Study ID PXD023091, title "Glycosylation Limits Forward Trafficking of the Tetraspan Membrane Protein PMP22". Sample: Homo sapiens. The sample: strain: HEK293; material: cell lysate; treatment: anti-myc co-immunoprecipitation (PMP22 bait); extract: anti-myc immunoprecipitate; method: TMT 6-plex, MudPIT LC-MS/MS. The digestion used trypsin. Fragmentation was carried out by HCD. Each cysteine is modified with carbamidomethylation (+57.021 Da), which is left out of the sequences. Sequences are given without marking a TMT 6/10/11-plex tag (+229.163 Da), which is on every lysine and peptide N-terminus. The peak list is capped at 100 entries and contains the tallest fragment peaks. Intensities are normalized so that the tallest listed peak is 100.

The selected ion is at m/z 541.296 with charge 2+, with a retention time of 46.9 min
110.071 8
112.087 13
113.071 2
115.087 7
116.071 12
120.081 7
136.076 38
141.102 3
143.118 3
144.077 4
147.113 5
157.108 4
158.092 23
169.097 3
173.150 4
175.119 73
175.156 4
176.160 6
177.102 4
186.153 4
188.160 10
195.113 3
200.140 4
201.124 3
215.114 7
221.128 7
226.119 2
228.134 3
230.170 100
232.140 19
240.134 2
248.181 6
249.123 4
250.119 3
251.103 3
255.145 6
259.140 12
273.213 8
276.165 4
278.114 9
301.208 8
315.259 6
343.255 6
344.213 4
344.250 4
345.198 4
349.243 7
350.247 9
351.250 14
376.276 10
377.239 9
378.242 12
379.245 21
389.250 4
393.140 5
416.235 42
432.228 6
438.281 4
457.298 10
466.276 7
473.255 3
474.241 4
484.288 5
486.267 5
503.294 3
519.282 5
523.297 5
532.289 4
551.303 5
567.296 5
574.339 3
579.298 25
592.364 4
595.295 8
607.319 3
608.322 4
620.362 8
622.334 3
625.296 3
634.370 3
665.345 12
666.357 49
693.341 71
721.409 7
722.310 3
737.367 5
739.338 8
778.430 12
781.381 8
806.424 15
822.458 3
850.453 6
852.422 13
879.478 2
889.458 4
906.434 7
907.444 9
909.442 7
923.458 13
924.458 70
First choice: ADYNLTR (0.99)
Calculated monoisotopic mass: 1080.5767 Da
Intensity explained: 51%
Bonds covered: 6 of 6
Source protein: Valine--tRNA ligase (VARS1, P26640)
What each peak is: 230.170: cleaved tag; 175.119: y1; 693.341: b4; 666.357: y5; 416.235: b2; 136.076: Y immonium; 579.298: b3; 158.092: y1-NH3; 806.424: b5; 112.087: R-NH3 immonium; 259.140: y2-NH3; 665.345: a4; 778.430: a5; 781.381: y6; 301.208: b1; 273.213: a1; 486.267: y4-NH3; 551.303: a3; 393.140: DYN internal; 276.165: y2; 532.289: prec-H2O^2; 157.108: y1-H2O; 889.458: b6-H2O; 389.250: y3; 503.294: y4